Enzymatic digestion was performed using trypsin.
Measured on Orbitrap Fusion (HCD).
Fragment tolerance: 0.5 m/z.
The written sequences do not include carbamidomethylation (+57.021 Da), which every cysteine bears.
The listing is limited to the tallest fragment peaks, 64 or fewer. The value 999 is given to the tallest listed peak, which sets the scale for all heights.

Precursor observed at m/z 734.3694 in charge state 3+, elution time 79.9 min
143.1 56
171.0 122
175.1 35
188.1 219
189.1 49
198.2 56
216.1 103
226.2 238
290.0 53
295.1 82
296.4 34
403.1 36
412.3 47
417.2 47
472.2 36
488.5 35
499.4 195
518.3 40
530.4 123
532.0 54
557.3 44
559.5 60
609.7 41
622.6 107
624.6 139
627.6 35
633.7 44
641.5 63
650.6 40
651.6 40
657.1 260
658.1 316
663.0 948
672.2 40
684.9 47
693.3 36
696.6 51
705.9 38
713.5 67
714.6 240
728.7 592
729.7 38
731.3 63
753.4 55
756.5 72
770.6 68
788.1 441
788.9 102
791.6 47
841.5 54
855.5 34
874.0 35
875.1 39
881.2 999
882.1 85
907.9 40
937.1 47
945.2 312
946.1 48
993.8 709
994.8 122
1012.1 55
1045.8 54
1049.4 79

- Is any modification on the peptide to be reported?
  No, none.

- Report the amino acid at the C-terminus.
  R, arginine.

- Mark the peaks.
  175.1: y(1)
188.1: a(2)
216.1: b(2)
295.1: b(3)-H2O
499.4: y(9)++
530.4: y(5)
622.6: y(11)++
624.6: y(16)-H2O+++
658.1: y(12)++
663.0: y(17)+++
714.6: y(13)++
728.7: precursor-H2O+++
788.1: y(14)++
841.5: y(8)
881.2: y(15)++
945.2: y(16)++
993.8: y(17)++

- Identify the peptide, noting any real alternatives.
  NTPQWFIAMDRPVDALGNR
Probability: 0.99

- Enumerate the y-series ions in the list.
  y1, y5, y8, y9, y11, y12, y13, y14, y15, y16 and y17.